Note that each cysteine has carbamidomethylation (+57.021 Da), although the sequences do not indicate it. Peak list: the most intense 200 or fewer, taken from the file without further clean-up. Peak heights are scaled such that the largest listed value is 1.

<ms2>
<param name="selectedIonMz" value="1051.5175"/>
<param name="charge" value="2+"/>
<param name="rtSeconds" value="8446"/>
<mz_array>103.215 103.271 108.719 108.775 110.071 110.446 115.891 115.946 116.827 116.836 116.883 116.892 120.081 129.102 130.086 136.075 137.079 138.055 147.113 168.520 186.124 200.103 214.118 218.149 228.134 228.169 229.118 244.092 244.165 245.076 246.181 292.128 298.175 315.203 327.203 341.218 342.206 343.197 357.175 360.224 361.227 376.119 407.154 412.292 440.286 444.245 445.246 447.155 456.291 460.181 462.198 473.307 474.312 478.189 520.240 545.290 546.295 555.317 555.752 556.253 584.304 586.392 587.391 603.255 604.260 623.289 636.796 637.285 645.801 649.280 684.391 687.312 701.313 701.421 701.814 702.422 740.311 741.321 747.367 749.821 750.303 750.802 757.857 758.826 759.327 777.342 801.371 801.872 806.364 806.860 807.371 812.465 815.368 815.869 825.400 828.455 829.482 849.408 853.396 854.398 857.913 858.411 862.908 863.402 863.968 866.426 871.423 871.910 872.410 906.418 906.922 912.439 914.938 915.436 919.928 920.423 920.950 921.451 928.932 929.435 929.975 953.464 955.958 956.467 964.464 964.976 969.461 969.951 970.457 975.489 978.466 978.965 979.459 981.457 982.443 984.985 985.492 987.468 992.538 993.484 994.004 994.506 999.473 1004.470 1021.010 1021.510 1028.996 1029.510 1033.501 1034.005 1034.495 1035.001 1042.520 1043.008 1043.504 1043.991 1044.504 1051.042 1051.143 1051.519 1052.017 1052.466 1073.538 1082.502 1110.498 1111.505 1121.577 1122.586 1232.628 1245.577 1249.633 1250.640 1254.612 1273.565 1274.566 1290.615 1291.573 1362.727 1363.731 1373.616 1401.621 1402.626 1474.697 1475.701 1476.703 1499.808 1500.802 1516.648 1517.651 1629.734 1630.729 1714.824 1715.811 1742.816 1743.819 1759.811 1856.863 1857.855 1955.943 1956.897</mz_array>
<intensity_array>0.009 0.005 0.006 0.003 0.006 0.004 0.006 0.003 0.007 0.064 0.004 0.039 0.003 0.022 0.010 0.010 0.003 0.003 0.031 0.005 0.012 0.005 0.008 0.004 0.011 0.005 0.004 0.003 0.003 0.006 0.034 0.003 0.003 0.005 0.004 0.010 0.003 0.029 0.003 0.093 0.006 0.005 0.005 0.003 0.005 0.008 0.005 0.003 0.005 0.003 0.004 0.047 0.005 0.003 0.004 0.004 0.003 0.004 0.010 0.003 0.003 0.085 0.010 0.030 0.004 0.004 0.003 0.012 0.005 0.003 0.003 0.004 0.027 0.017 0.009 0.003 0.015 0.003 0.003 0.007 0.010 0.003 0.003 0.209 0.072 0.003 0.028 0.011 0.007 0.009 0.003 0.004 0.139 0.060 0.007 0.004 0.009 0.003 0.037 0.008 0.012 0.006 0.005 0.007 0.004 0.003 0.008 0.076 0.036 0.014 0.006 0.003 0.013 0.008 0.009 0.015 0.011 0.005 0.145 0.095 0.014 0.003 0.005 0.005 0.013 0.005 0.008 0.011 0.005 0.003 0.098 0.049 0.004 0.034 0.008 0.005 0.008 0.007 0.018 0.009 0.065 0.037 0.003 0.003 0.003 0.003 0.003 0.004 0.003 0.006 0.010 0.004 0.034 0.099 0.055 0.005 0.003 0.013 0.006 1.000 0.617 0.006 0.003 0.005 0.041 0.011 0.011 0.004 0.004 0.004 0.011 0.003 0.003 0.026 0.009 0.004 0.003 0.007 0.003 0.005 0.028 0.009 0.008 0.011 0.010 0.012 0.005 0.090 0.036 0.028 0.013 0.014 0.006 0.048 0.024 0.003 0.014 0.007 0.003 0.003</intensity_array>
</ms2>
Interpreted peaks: 147.11 y1 +K; 246.18 y2 +V; 360.22 y3 +N; 473.31 y4 +L; 586.39 y5 +L; 701.42 y6 +D; 829.48 y7 +Q; 992.54 y8 +Y; 1121.58 y9 +E; 1249.63 y10 +Q; 1362.73 y11 +L; 863.97 y14^2+ +ARH; 994.00 y16^2+ +EM; 245.08 b2 +DE; 376.12 b3 +M; 447.16 b4 +A; 603.26 b5 +R; 740.31 b6 +H; 853.40 b7 +L; 981.46 b8 +Q; 1110.50 b9 +E; 555.75 b9^2+; 1273.57 b10 +Y; 637.29 b10^2+; 1401.62 b11 +Q; 701.31 b11^2+; 1516.65 b12 +D; 758.83 b12^2+; 1629.73 b13 +L; 815.37 b13^2+; 1742.82 b14 +L; 871.91 b14^2+; 1856.86 b15 +N; 928.93 b15^2+; 978.47 b16^2+ +V; 129.10 y1-H2O; 130.09 y1-NH3; 228.17 y2-H2O; 343.20 y3-NH3; 684.39 y6-NH3; 985.49 y16-NH3^2+; 749.82 b12-H2O^2+; 806.36 b13-H2O^2+; 806.86 b13-NH3^2+; 862.91 b14-H2O^2+; 863.40 b14-NH3^2+; 919.93 b15-H2O^2+; 920.42 b15-NH3^2+; 969.46 b16-H2O^2+; 969.95 b16-NH3^2+; 825.40 a7; 953.46 a8; 1082.50 a9; 1373.62 a11; 1714.82 a14; 1042.52 precursor-H2O^2+; 1043.01 precursor-NH3^2+; 1051.52 precursor^2+; 186.12 int. NV-CO; 214.12 int. NV; 228.13 int. LN; 229.12 int. DL; 244.09 int. QD; 292.13 int. YQ; 327.20 int. LNV; 341.22 int. LLN; 357.18 int. QDL; 407.15 int. YQD; 440.29 int. LLNV; 520.24 int. YQDL; 110.07 immonium H; 136.08 immonium Y; 137.08 immonium Y isotope; 361.23 y3 isotope; 474.31 y4 isotope; 556.25 b9^2+ isotope; 587.39 y5 isotope; 604.26 b5 isotope; 701.81 b11^2+ isotope; 702.42 y6 isotope; 741.32 b6 isotope; 759.33 b12^2+ isotope; 815.87 b13^2+ isotope; 854.40 b7 isotope; 872.41 b14^2+ isotope; 929.44 b15^2+ isotope; 970.46 b16-NH3^2+ isotope; 978.97 b16^2+ isotope; 979.46 b16^2+ 2nd isotope; 994.51 y16^2+ isotope; 1043.50 precursor-NH3^2+ isotope; 1052.02 precursor^2+ isotope; 1111.51 b9 isotope; 1122.59 y9 isotope; 1250.64 y10 isotope; 1274.57 b10 isotope; 1363.73 y11 isotope; 1402.63 b11 isotope; 1517.65 b12 isotope; 1630.73 b13 isotope; 1743.82 b14 isotope; 1857.86 b15 isotope
Top hit: DEMARHLQEYQDLLNVK
Estimated probability: 99%
Mods: none
Formula: C90H144N26O30S
Calculated monoisotopic mass: 2101.0262 Da
Precursor mass error: -2.8 ppm
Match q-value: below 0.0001
Organism: Homo sapiens
Observed mass: 2101.020 Da

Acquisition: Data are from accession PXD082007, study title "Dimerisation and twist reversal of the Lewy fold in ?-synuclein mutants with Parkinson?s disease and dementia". Material from Homo sapiens was analysed. The sample: material: brain; extract: sarkosyl-insoluble fraction; clinical group: Parkinson's disease; method: label-free LC-MS/MS, Q Exactive Plus. Proteins were digested with trypsin. MS2 fragmentation method: HCD.